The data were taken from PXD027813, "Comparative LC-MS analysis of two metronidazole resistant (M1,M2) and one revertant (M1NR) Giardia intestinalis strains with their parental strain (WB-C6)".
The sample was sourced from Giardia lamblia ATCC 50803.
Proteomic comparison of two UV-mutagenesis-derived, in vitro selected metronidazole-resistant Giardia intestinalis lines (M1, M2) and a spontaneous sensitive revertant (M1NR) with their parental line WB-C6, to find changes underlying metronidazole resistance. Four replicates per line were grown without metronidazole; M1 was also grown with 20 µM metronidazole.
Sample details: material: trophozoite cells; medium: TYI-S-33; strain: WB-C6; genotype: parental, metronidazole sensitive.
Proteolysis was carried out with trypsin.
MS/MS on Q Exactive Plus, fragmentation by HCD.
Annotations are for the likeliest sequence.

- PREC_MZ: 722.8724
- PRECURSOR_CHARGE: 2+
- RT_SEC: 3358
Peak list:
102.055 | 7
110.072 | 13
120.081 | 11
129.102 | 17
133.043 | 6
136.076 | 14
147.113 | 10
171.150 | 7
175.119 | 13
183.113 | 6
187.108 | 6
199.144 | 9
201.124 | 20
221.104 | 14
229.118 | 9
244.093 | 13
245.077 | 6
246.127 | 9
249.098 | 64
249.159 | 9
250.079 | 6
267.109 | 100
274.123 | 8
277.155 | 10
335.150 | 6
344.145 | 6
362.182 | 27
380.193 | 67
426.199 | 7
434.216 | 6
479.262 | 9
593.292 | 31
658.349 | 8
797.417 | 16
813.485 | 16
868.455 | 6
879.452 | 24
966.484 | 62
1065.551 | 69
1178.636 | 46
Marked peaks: 267.109 b2, 1065.551 y9, 380.193 b3, 249.098 b2-H2O, 966.484 y8, 1178.636 y10, 362.182 b3-H2O, 879.452 y7, 175.119 y1, 110.072 imm(H), 120.081 imm(F), 479.262 b4, 658.349 y11²⁺, 102.055 a1, 335.150 y2, 434.216 y3, 187.108 internal VS, 133.043 imm(C(cam))
Best candidate: EHIVSGFQIVC(cam)R
Certainty: 99%
Molecular formula: C63H101N19O18S | Calculated monoisotopic mass: 1443.7293 Da | Backbone bonds with an ion: 8 of 11 | Protein's organism: Giardia intestinalis | Stretches of unproven order: G6-I9